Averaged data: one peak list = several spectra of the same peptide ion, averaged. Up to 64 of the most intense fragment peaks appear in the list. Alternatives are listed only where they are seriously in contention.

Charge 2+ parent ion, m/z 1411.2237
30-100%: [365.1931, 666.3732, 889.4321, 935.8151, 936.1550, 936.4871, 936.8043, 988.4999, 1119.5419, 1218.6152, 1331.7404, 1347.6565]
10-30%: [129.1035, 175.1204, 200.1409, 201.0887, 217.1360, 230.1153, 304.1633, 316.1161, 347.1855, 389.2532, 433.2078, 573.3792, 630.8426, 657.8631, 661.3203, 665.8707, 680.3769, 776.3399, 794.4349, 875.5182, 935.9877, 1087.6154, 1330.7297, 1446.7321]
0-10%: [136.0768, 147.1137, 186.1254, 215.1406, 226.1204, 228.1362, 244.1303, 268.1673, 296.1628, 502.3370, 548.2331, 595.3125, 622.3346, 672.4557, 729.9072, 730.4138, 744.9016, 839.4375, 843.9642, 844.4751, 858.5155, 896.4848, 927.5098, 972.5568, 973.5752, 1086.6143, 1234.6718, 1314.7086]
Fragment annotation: y1 175.1204, a2 200.1409, b2 228.1362, y2 304.1633, b3-18 347.1855, b3 365.1931, y3 433.2078, y4 548.2331, b12-17^2 622.3346, b12^2 630.8426, y5 661.3203, b13^2 680.3769, b14^2 729.9072, b14^2 isotope 730.4138, y6 776.3399, b15^2 794.4349, b16^2 843.9642, b16^2 isotope 844.4751, b8 875.5182, y7 889.4321, y8 988.4999
Peptide: NIHPSKVVNVGDVVEVM(+15.99)VLDIDEER
Confidence: 98%
From protein: Small ribosomal subunit protein bS1 (rpsA, P0AG67) | Species: Escherichia coli

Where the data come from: The sample was sourced from Escherichia coli. Fragmentation type: HCD.